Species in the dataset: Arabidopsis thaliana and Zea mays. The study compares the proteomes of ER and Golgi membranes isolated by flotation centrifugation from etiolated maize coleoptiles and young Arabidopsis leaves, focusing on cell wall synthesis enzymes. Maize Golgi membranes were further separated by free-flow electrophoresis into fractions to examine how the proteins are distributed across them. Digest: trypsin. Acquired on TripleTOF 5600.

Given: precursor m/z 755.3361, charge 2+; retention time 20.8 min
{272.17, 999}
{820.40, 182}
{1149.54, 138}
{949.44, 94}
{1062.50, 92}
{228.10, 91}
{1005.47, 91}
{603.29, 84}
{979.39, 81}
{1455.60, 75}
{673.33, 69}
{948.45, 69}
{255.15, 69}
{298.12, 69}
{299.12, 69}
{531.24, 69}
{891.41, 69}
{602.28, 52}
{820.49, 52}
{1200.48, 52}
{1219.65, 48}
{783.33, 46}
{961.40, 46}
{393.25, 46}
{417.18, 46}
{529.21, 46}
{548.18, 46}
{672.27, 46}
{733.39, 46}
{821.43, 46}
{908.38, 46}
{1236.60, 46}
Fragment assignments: 272.17 is y2 +PR, 531.24 is y5 +GSD, 602.28 is y6 +A, 673.33 is y7 +A, 820.40 is y8 +F, 891.41 is y9 +A, 948.45 is y10 +G, 1005.47 is y11 +G, 1062.50 is y12 +G, 1149.54 is y13 +S, 1236.60 is y14 +S, 908.38 is b11, 979.39 is b12 +A, 255.15 is y2-NH3, 672.27 is b9-H2O, 961.40 is b12-H2O
Peptide matches: {"DGTSSGGGAFAAGSDPR": "secure"}
Calculated mass: 1508.6492 Da; Precursor error: +5.6 ppm; Matched intensity: 69%; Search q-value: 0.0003; Stretches of unproven order: D1-T3, G13-D15, P16-R17